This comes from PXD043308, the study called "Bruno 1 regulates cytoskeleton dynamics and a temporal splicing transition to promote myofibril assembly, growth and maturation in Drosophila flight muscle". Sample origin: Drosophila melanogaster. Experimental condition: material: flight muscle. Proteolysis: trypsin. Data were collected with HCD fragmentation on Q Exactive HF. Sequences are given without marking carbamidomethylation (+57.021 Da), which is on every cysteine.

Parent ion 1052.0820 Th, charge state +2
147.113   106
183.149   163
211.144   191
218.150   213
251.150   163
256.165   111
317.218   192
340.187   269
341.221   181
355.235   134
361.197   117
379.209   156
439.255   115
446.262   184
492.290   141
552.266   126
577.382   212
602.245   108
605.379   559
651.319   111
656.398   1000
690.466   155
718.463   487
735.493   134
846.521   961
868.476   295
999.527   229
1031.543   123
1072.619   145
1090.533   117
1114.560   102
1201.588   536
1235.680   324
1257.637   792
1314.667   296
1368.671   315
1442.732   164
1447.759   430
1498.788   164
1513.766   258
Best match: LLGALHLQPEYPDPIEVAK
Confidence in the match: 99%
Elemental formula: C98H155N23O28
Mass error: +3.9 ppm
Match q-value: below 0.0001
From protein: GH08048p (Dmel\CG1774, Q9V9W4)
Location: 446-464
Taxon: Drosophila melanogaster
Assigned peaks:
mz,ion
147.113,y1
218.150,y2
317.218,y3
446.262,y4
656.398,y6
868.476,y8
1031.543,y9
1257.637,y11
1498.788,y13
355.235,b4
605.379,b6
718.463,b7
846.521,b8
1072.619,b10
1235.680,b11
1447.759,b13
1368.671,y12-17
577.382,a6
690.466,a7
183.149,internal PI-28
211.144,internal PI
251.150,internal LH
340.187,internal PIE
379.209,internal HLQ
439.255,internal PIEV
492.290,internal LHLQ
552.266,internal PDPIE
602.245,internal PEYPD
Likely co-fragmented peptide: FSVQQAQISDSGTYFVVAR, charge 2, m/z 1052.03; its peaks: y9 999.527, y10 1114.560, y11 1201.588, y12 1314.667, y13 1442.732, y14 1513.766